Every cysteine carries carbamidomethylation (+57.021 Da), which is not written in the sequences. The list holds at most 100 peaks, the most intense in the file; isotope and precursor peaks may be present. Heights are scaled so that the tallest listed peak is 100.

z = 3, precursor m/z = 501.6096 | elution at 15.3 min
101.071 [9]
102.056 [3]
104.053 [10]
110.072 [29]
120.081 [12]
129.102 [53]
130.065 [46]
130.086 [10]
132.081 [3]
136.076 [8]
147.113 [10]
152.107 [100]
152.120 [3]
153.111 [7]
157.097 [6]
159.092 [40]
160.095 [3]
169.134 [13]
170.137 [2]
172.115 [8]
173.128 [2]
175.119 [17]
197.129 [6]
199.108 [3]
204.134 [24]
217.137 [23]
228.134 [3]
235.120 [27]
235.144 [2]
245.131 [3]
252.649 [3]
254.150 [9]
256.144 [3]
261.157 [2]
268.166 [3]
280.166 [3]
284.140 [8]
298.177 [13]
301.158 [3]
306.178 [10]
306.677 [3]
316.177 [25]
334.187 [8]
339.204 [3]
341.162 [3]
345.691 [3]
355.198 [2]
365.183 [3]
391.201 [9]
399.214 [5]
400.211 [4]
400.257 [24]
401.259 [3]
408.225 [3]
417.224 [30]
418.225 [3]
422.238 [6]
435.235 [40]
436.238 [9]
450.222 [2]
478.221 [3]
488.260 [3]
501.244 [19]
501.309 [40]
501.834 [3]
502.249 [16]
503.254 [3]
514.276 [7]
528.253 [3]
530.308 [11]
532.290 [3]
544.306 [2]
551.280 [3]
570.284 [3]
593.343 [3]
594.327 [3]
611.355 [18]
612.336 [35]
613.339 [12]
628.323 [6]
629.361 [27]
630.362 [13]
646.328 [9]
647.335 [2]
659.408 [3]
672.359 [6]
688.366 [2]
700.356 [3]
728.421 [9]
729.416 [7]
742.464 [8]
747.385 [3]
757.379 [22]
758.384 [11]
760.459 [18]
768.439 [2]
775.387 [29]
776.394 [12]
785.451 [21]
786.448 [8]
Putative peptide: HPVTPWGVQTK(+68.03)GK
Certainty: 99%
Modified residues: crotonylation on K11 | Formula: C70H107N19O18 | Calculated monoisotopic mass: 1501.8041 Da | Bonds covered: 10 of 12 | Residues whose order the peaks leave open: H1-P2, Q9-T10
Peak labels:
101.071	imm Q
110.072	imm H
129.102	y1-18
130.086	y1-17
147.113	y1
157.097	internal GV
159.092	imm W
160.095	imm W isotope
169.134	internal PV-28
170.137	internal PV-28 isotope
197.129	internal PV
199.108	internal TP
204.134	y2
228.134	internal VQ
235.120	b2
254.150	internal K(+68.03)G
256.144	internal PW-28
280.166	internal TK(+68.03)-18
284.140	internal PW
298.177	internal TK(+68.03)
306.178	y5-18(2+)
306.677	y5-18(2+) isotope
316.177	b3-18
334.187	b3
341.162	internal PWG
355.198	internal TK(+68.03)G
400.257	y3
401.259	y3 isotope
417.224	b4-18
418.225	b4-18 isotope
435.235	b4
436.238	b4 isotope
514.276	b5-18
532.290	b5
611.355	y5-18
612.336	y5-17
613.339	y5-17 isotope
629.361	y5
630.362	y5 isotope
700.356	b6-18
757.379	b7-18
758.384	b7-18 isotope
775.387	b7
776.394	b7 isotope
785.451	y7
786.448	y7 isotope

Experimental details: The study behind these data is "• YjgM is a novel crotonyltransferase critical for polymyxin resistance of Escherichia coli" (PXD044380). In terms of species, the sample is from Escherichia coli. Conditions of this sample: material: whole-cell protein; genotype: wild type; extract: crotonyl-lysine peptide enrichment. Enzyme: trypsin. Mass spectrometer: Q Exactive. Fragmentation method: HCD.